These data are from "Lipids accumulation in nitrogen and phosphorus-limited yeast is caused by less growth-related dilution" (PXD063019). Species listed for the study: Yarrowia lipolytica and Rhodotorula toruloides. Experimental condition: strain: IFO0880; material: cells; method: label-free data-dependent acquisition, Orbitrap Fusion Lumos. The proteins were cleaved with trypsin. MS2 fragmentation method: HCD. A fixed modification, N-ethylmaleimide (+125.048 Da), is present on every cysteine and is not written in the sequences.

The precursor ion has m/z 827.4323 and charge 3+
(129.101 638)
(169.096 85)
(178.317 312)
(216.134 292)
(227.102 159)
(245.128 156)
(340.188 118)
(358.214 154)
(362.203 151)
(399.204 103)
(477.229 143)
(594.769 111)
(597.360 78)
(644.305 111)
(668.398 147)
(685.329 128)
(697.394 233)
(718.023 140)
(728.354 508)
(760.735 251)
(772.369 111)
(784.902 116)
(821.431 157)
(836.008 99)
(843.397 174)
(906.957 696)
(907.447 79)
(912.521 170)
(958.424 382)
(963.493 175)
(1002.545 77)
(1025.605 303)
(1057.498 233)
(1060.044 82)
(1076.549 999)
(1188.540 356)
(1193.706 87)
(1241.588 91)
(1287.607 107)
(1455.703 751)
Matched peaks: 129.101: y1-H2O; 169.096: internal PA; 216.134: internal SK; 227.102: internal PE; 245.128: internal PF; 340.188: internal PEL; 358.214: internal LPF; 362.203: y3; 477.229: y4; 594.769: y11^2; 597.360: b11^2; 644.305: y12^2; 668.398: b6; 685.329: y6; 697.394: internal PELPFL; 728.354: y14^2; 760.735: y21^3; 772.369: y7; 784.902: y15^2; 821.431: precursor-H2O^3; 843.397: y8; 906.957: y17^2; 912.521: b8; 958.424: y9; 963.493: y18^2; 1002.545: b19^2; 1025.605: b9; 1057.498: y10; 1060.044: b20^2; 1076.549: y20^2; 1188.540: y11; 1193.706: b11; 1287.607: y12; 1455.703: y14
Proposed sequence: ISKPELPFLPAVMVDASHAN[Deamidated]SQK
Confidence in the match: confident, 98%
Modified residues: deamidation on N20
Formula: C111H178N28O34S
Precursor mass error: -1.2 ppm
Backbone bonds with an ion: 15 of 22
Observed mass: 2479.275 Da
Residues whose order the peaks leave open: I1-S2, P4-E5, P7-F8, P10-A11, H18-A19, S21-K23